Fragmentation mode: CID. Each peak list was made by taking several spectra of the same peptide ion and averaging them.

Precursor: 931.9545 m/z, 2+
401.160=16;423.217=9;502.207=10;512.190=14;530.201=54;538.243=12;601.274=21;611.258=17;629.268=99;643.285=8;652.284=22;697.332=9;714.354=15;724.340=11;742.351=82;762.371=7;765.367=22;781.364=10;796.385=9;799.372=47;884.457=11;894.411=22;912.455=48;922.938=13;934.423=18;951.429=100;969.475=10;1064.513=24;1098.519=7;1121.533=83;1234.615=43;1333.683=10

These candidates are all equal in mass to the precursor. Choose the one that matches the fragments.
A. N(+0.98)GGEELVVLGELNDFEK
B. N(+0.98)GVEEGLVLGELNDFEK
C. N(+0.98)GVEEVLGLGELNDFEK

C, sequence N(+0.98)GVEEVLGLGELNDFEK. Per candidate, the matched b and y ions number 11 for A, 15 for B and 19 for C.

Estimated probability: 0.99
Peak labels:
  401.16 b4
  423.22 y3
  502.21 a5
  512.19 b5-H2O
  530.20 b5
  538.24 y4
  601.27 a6
  611.26 b6-H2O
  629.27 b6
  652.28 y5
  714.35 a7
  724.34 b7-H2O
  742.35 b7
  765.37 y6
  781.36 b8-H2O
  796.39 y14 2+
  799.37 b8
  884.46 a9
  894.41 y7
  912.46 b9
  922.94 precursor-H2O 2+
  951.43 y8
  969.48 b10
  1064.51 y9
  1098.52 b11
  1121.53 y10
  1234.62 y11
  1333.68 y12